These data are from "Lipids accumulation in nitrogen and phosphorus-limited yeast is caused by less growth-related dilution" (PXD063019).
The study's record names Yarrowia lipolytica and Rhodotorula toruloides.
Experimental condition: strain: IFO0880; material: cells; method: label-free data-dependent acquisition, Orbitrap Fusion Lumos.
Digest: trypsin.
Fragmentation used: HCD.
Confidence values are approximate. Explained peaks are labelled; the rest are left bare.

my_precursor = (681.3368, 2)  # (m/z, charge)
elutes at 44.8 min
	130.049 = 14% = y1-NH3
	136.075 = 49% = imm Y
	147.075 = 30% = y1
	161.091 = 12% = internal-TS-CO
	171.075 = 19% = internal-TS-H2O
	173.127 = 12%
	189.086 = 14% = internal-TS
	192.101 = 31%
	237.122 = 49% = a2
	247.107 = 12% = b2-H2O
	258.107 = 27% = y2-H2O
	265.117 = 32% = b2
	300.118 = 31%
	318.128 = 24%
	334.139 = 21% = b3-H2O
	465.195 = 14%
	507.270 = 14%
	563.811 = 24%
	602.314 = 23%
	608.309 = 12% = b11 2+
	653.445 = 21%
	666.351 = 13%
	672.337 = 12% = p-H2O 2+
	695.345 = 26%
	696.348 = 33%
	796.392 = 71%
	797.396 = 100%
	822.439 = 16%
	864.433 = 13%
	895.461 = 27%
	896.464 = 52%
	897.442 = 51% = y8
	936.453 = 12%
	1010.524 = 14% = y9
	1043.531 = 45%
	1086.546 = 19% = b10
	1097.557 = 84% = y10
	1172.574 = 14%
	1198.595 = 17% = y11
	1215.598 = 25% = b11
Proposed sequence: YTSINTHLGVEQ, secure, 99%
PTMs: none; Molecular formula: C59H92N16O21; Error: -2.4 ppm; Bond coverage: 6 of 11; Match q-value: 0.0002